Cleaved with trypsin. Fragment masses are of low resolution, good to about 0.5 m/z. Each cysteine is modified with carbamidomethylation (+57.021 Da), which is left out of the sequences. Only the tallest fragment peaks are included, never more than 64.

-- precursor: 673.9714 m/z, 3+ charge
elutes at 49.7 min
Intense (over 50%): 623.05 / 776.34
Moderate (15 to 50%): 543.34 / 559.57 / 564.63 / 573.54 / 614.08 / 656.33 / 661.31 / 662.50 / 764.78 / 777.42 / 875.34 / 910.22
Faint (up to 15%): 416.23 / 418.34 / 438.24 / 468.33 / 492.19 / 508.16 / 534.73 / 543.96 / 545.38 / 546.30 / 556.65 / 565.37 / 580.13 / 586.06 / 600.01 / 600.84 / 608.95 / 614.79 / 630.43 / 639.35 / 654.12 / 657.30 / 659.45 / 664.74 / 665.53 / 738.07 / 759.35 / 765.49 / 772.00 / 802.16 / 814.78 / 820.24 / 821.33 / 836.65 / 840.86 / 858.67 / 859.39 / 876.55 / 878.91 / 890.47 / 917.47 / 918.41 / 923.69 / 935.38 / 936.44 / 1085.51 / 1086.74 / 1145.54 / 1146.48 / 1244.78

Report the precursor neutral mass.
It comes to 2018.892 Da, via (m/z − 1.00728) × 3.

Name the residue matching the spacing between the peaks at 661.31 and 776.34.
The spacing comes out at 115.03. That corresponds to aspartate (D), residue mass 115.03.

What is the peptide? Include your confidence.
NSFERGEDPLVDDQNER (99%)

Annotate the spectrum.
y3 = 418.34, y5 = 661.31, y6 = 776.34, y7 = 875.34, y7(2+) = 438.24, y9 = 1085.51, y9(2+) = 543.34, y10(2+) = 600.84, y11(2+) = 665.53, y13(2+) = 772.00, y14(2+) = 836.65, y15(2+) = 910.22, b8 = 935.38, b8(2+) = 468.33, b10 = 1145.54, b10(2+) = 573.54, b11(2+) = 623.05, b13(2+) = 738.07, b16(2+) = 923.69, y6-NH3 = 759.35, y11-H2O(2+) = 656.33, b11-H2O(2+) = 614.08, y6+i = 777.42, b8+i = 936.44, b10+i = 1146.48

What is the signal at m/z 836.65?
That peak, m/z 836.65, is y14(2+): the last 14 residues (ERGEDPLVDDQNER), charge 2+.

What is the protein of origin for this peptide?
SLIT-ROBO Rho GTPase-activating protein 3 (Srgap3, Q812A2, Mus musculus), residues 555 to 571; the same sequence is also encoded elsewhere (other genes: 1).

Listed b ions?
b8, b10, b11, b13 and b16.

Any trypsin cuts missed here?
Yes: after R5 (1 in all).